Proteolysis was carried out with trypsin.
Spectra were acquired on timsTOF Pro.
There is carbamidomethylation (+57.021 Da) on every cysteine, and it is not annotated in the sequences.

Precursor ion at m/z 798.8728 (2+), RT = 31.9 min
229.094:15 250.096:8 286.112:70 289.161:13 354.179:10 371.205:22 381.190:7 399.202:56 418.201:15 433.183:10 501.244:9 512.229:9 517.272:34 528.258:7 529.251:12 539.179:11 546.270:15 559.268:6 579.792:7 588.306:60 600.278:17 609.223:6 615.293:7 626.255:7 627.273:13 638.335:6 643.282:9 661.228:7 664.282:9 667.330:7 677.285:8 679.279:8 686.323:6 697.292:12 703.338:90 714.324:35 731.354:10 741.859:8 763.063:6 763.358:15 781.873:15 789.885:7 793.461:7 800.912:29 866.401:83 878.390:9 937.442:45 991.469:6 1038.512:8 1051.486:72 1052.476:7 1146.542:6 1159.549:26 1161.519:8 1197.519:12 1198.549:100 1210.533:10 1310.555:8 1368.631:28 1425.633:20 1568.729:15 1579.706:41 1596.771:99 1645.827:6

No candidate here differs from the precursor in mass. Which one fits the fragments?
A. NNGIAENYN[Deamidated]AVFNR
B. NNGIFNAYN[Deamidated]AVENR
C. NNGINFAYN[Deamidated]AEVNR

Final answer: B, NNGIFNAYN[Deamidated]AVENR.

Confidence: 99%
Ion assignments:
289.161 y2
418.201 y3
517.272 y4
588.306 y5
703.338 y6
866.401 y7
937.442 y8
1051.486 y9
1198.549 y10
1368.631 y12
741.859 y13 2+
229.094 b2
286.112 b3
399.202 b4
546.270 b5
731.354 b7
686.323 y6-NH3
381.190 b4-H2O
528.258 b5-H2O
529.251 b5-NH3
643.282 b6-NH3
714.324 b7-NH3
1161.519 b11-H2O
371.205 a4